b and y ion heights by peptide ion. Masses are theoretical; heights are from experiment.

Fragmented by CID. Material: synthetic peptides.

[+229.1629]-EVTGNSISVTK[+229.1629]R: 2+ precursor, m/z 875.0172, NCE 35
359.21 795 b1
458.28 571 b2
466.81 41 y6^2+
510.32 20 y7^2+
532.38 143 y2
559.33 347 b3
567.35 41 y8^2+
595.86 82 y9^2+
616.35 245 b4
633.42 449 y3
646.38 163 y10^2+
695.91 958 y11^2+
730.39 449 b5
732.49 245 y4
787.96 734 b11^2+
817.43 469 b6
819.52 652 y5
930.51 285 b7
932.61 245 y6
1017.54 245 b8
1019.64 367 y7
1116.61 224 b9
1133.68 184 y8
1190.71 632 y9
1217.66 102 b10
1291.75 999 y10
1390.82 612 y11
1574.92 428 b11

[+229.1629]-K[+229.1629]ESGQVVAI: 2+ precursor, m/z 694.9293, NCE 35
494.80 370 b5^2+
544.33 759 b6^2+
587.43 20 b1
593.86 999 b7^2+
629.38 849 b8^2+
716.47 20 b2
988.58 30 b5
1087.65 40 b6
1186.72 10 b7

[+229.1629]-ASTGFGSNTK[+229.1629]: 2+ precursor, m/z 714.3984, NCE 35
301.21 549 b1
376.28 509 y1
388.24 460 b2
441.75 10 y6^2+
470.26 10 y7^2+
477.32 410 y2
489.29 390 b3
546.31 470 b4
564.30 30 y9^2+
591.37 360 y3
678.40 360 y4
693.38 669 b5
735.42 999 y5
750.40 300 b6
837.43 240 b7
882.49 430 y6
939.51 939 y7
951.47 370 b8
1040.56 539 y8
1052.52 250 b9
1127.59 929 y9

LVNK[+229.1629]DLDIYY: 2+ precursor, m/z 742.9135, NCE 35
345.14 310 y2
400.25 10 b5^2+
456.79 20 b6^2+
458.23 40 y3
514.30 90 b7^2+
570.84 330 b8^2+
573.26 90 y4
579.82 30 y7^2+
636.84 60 y8^2+
652.38 999 b9^2+
684.46 90 b4
686.34 50 y5
799.49 50 b5
801.37 20 y6
912.57 90 b6
1027.60 130 b7
1140.68 599 b8
1158.62 10 y7
1272.67 10 y8

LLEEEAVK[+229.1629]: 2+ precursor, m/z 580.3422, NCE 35
227.18 50 b2
356.22 40 b3
376.28 999 y1
467.26 100 y6^2+
475.34 490 y2
485.26 100 b4
523.80 70 y7^2+
546.38 320 y3
614.30 130 b5
675.42 180 y4
685.34 320 b6
784.41 470 b7
804.47 130 y5
933.51 70 y6

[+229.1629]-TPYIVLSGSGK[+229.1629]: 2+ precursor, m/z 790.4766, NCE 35
331.22 370 b1
332.70 30 y5^2+
376.28 50 y1
433.30 90 y2
520.33 80 y3
576.84 20 y9^2+
577.35 280 y4
591.33 130 b3
625.37 50 y10^2+
664.38 460 y5
704.42 330 b4
777.47 400 y6
803.49 240 b5
876.54 390 y7
916.57 220 b6
989.62 110 y8
1003.60 130 b7
1060.62 30 b8
1147.66 50 b9
1152.68 30 y9
1204.68 30 b10
1249.74 999 y10

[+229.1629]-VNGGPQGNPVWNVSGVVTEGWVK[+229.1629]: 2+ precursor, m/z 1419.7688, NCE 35
443.28 70 b2
475.34 150 y2
500.30 50 b3
557.32 80 b4
654.38 40 b5
661.42 100 y3
718.44 450 y4
752.42 20 y12^2+
782.44 170 b6
839.46 130 b7
847.49 100 y5
943.52 120 y15^2+
948.54 519 y6
953.50 999 b8
1029.05 20 y17^2+
1047.60 350 y7
1050.55 130 b9
1141.61 60 y19^2+
1146.67 140 y8
1149.62 500 b10
1170.12 80 y20^2+
1198.63 20 y21^2+
1203.69 280 y9
1255.65 30 y22^2+
1290.73 649 y10
1335.70 360 b11
1389.79 270 y11
1449.74 170 b12
1503.84 400 y12
1548.81 360 b13
1635.84 140 b14
1689.92 260 y13
1692.87 80 b15
1788.98 10 y14
1791.93 160 b16
1886.04 390 y15
1891.00 270 b17
1992.05 30 b18
2000.08 40 y16

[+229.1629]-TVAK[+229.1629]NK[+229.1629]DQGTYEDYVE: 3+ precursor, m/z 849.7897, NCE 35
665.44 130 b6^2+
722.96 999 b7^2+
786.99 130 b8^2+
815.50 87 b9^2+
817.33 739 y6
866.02 43 b10^2+
947.55 87 b11^2+
1012.08 130 b12^2+
1069.59 434 b13^2+
1103.45 130 y9
1151.12 521 b14^2+
1200.65 87 b15^2+

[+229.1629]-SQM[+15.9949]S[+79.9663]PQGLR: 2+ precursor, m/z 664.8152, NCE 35
288.20 20 y2
317.20 30 b1
345.22 80 y3
442.69 10 y7^2+
445.26 80 b2
473.28 50 y4
506.72 10 y8^2+
570.34 999 y5
592.30 120 b3
737.33 20 y6
759.29 40 b4
856.35 20 b5
884.37 20 y7
984.41 70 b6
1041.43 30 b7
1154.51 60 b8

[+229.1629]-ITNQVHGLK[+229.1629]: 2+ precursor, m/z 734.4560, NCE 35
342.22 20 y4^2+
343.25 180 b1
376.28 490 y1
444.30 90 b2
461.77 10 b6^2+
489.36 190 y2
490.28 140 b7^2+
512.81 50 y7^2+
546.38 839 y3
558.34 170 b3
563.33 110 y8^2+
683.44 999 y4
686.40 739 b4
782.51 240 y5
785.47 629 b5
910.57 140 y6
922.53 480 b6
979.55 130 b7
1024.61 150 y7
1092.64 260 b8
1125.66 430 y8

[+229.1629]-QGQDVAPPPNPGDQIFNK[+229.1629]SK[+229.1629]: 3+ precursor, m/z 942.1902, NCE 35
358.23 40 b1
376.28 30 y1
410.79 10 y3^2+
415.25 20 b2
463.31 70 y2
467.81 20 y4^2+
541.34 40 y5^2+
543.31 50 b3
597.88 20 y6^2+
658.34 509 b4
661.91 220 y7^2+
719.43 40 y8^2+
757.40 360 b5
796.46 519 y10^2+
820.57 40 y3
828.44 999 b6
853.49 40 y11^2+
902.01 150 y12^2+
925.49 60 b7
934.61 30 y4
950.54 300 y13^2+
999.06 739 y14^2+
1022.55 10 b8
1034.58 200 y15^2+
1081.68 190 y5
1084.12 70 y16^2+
1141.63 30 y17^2+
1181.63 70 b18^2+
1194.76 50 y6
1205.66 10 y18^2+
1225.15 30 b19^2+
1233.64 160 b10
1234.17 120 y19^2+
1322.82 100 y7
1437.85 30 y8
1494.87 10 y9
1502.74 60 b13
1591.92 100 y10
1705.96 10 y11
1743.89 10 b15
1803.02 40 y12
1900.07 20 y13
1997.12 10 y14

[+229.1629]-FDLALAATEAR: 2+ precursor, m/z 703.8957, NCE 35
246.16 350 y2
377.24 120 b1
458.27 10 y9^2+
476.25 50 y4
492.27 999 b2
547.28 90 y5
605.35 190 b3
618.32 200 y6
676.39 410 b4
731.40 190 y7
789.47 430 b5
802.44 270 y8
860.51 360 b6
915.53 999 y9
931.55 270 b7
1030.55 340 y10
1032.59 140 b8
1161.64 410 b9
1232.67 130 b10

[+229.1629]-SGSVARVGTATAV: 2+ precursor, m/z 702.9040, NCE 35
317.20 30 b1
374.22 20 b2
394.23 50 b6^2+
443.77 20 b7^2+
461.26 40 b3
462.26 10 y5
472.28 20 b8^2+
522.80 999 b9^2+
544.81 50 y12^2+
558.32 60 b10^2+
560.32 70 b4
608.85 180 b11^2+
618.35 40 y7
631.36 90 b5
644.36 260 b12^2+
774.45 20 y8
787.46 30 b6
845.48 60 y9
944.55 30 y10
1031.58 30 y11
1044.60 20 b9
1088.61 80 y12
1115.64 20 b10